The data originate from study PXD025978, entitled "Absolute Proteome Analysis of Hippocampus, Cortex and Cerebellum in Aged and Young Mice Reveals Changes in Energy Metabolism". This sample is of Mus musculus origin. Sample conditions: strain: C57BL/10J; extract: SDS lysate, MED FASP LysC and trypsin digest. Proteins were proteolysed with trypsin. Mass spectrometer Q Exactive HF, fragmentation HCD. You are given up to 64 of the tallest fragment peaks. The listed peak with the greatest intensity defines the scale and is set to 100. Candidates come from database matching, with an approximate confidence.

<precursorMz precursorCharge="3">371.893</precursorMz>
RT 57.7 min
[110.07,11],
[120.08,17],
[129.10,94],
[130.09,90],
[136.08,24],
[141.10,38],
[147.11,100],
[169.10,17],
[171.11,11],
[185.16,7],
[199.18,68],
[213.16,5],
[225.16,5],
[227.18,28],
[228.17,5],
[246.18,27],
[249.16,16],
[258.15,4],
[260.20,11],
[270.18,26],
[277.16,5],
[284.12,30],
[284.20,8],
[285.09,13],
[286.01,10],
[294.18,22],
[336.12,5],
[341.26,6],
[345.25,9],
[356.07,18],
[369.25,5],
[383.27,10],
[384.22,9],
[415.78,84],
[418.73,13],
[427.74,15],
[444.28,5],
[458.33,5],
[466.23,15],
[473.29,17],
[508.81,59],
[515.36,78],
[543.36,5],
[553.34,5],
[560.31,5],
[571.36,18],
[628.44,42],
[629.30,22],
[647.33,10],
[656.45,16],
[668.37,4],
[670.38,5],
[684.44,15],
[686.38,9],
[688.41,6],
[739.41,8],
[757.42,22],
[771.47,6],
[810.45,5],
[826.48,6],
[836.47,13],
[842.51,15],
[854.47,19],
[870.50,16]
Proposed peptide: PADIRLTSIK [near certain, 99%]
Modified residues: none
Chemical formula: C49H88N14O15
Monoisotopic mass: 1112.6554 Da
Matched intensity: 47%
Bond coverage: 7 of 9
From protein: Sarcoplasmic/endoplasmic reticulum calcium ATPase 2 (Atp2a2, O55143)
Residues: 160-169
Taxon: Mus musculus
Measured neutral mass: 1112.657 Da
Residues whose order the peaks leave open: I4-R5, L6-T7
Assignments: 147.11 y1, 260.20 y2, 415.78 y7++, 473.29 y8++, 508.81 y9++, 169.10 b2, 284.12 b3, 277.16 b5++, 384.22 b7++, 854.47 b8, 427.74 b8++, 129.10 y1-H2O, 130.09 y1-NH3, 836.47 b8-H2O, 418.73 b8-H2O++, 141.10 a2, 826.48 a8